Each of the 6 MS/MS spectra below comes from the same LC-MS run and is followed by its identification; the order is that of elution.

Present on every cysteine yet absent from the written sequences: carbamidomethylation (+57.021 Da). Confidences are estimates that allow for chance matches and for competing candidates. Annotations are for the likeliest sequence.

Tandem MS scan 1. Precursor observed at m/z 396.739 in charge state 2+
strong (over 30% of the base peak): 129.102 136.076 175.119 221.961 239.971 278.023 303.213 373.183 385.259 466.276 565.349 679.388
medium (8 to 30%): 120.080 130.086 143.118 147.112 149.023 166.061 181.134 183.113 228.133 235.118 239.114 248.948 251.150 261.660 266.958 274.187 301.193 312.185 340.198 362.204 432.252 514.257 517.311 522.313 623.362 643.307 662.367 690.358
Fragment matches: 175.119 -> y1 +R, 274.187 -> y2 +V, 565.349 -> y4 +YK, 679.388 -> y6 +GG, 340.198 -> y6++, 228.133 -> b3 +IGG, 385.259 -> y3-NH3, 662.367 -> y6-NH3, 373.183 -> b4-H2O, 143.118 -> a2, 136.076 -> Y immonium
Match: IGGYKVR 85%
Modified residues: none | Bond coverage: 4 of 6

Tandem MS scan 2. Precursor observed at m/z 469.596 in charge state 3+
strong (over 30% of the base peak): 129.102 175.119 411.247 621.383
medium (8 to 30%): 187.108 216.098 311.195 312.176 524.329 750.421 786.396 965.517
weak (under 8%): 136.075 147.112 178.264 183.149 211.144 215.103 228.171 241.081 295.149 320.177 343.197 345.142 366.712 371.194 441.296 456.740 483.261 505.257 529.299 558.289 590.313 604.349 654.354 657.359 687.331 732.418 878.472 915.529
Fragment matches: 175.119 -> y1 +R, 312.176 -> y2 +H, 411.247 -> y3 +V, 524.329 -> y4 +L, 621.383 -> y5 +P, 311.195 -> y5++, 750.421 -> y6 +E, 878.472 -> y7 +Q, 965.517 -> y8 +S, 483.261 -> y8++, 590.313 -> y10++ +DV, 654.354 -> y11++ +K, 228.171 -> b2 +VK, 343.197 -> b3 +D, 529.299 -> b5 +VS, 657.359 -> b6 +Q, 786.396 -> b7 +E, 295.149 -> y2-NH3, 604.349 -> y5-NH3, 732.418 -> y6-H2O, 366.712 -> y6-H2O++, 211.144 -> b2-NH3, 320.177 -> b6-H2O++, 187.108 -> internal VS, 215.103 -> internal DV, 216.098 -> internal SQ, 345.142 -> internal SQE
Match: VKDVSQEPLVHR 99%
Modified residues: none | Bond coverage: 11 of 11

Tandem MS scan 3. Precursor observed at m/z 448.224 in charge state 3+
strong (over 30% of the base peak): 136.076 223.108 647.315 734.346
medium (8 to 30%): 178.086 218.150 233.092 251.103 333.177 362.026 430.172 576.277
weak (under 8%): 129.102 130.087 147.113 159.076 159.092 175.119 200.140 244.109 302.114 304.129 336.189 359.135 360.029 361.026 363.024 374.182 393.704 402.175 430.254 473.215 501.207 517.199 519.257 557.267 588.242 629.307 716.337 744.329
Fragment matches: 175.119 -> y1 +R, 336.189 -> y5++, 393.704 -> y6++ +D, 557.267 -> b5, 159.092 -> W immonium
Match: RGLDDDRGPWR 90%
Modified residues: none | Bond coverage: 3 of 10
Likely interfering peptide: YSAGWDAK [z=2] - 147.113 -> y1, 218.150 -> y2, 251.103 -> b2, 333.177 -> y3, 519.257 -> y4, 576.277 -> y5, 647.315 -> y6, 734.346 -> y7

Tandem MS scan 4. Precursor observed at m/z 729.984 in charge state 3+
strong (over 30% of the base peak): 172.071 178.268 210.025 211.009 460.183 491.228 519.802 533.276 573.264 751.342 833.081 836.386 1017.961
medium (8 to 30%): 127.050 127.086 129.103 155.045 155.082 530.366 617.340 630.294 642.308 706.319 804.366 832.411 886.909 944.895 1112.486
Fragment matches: 491.228 -> y4, 751.342 -> y6 +PY, 1112.486 -> y9 +HSH, 706.319 -> y12++ +EAV, 836.386 -> y14++ +PY, 886.909 -> y15++ +T, 172.071 -> b2 +GN, 129.103 -> y1-H2O, 155.045 -> b2-NH3
Match: GNEDTPYEAVHSHPYPCSK 90%
Modified residues: only the fixed ones | Bond coverage: 7 of 18

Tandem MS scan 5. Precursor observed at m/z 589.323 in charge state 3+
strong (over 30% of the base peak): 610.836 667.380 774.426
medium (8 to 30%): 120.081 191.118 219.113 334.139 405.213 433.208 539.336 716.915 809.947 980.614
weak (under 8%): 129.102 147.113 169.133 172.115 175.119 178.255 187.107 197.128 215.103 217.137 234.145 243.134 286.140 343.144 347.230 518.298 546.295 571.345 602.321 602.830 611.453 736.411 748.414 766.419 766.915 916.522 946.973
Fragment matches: 175.119 -> y1 +R, 610.836 -> y10++, 667.380 -> y11++ +I, 716.915 -> y12++ +V, 774.426 -> y13++ +D, 809.947 -> y14++ +A, 219.113 -> b2 +FA, 334.139 -> b3 +D, 433.208 -> b4 +V, 546.295 -> b5 +I, 748.414 -> y6-NH3, 602.321 -> y10-NH3++, 191.118 -> a2, 405.213 -> a4, 518.298 -> a5, 187.107 -> internal DV-CO, 215.103 -> internal DV, 286.140 -> internal ADV, 343.144 -> internal PMN, 120.081 -> F immonium
Match: FADVIPMNLPHRVTR 90%
Modified residues: none | Bond coverage: 6 of 14

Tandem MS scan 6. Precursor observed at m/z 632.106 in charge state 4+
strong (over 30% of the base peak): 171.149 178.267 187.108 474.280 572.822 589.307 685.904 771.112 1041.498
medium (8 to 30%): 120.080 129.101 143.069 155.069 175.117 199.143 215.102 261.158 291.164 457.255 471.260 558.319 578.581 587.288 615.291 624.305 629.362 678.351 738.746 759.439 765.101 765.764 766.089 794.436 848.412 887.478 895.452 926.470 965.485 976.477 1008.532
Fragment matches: 175.117 -> y1 +R, 572.822 -> y10++, 629.362 -> y11++ +L, 685.904 -> y12++ +L, 759.439 -> y13++ +F, 738.746 -> y19+++, 771.112 -> y20+++ +P, 578.581 -> y20++++, 215.102 -> b2 +DV, 895.452 -> b8, 1008.532 -> b9 +I, 187.108 -> a2, 261.158 -> internal IF, 120.080 -> F immonium
Match: DVPIRQGEIFLLPARVPHSPQR 90%
Modified residues: none | Bond coverage: 8 of 21

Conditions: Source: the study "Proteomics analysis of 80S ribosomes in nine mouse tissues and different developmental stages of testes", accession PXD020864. The sample is from Mus musculus. The study profiles the protein composition of 80S monosomes purified from nine adult mouse tissues to look for tissue-specific ribosome heterogeneity. It also profiles testes at 1, 2, 3 and 4 weeks after birth to follow ribosome composition during testis development. Sample details: material: liver; time: adult; extract: 80S ribosome (monosome) proteins. The digest was prepared with trypsin. These are HCD spectra acquired on Orbitrap Fusion Lumos.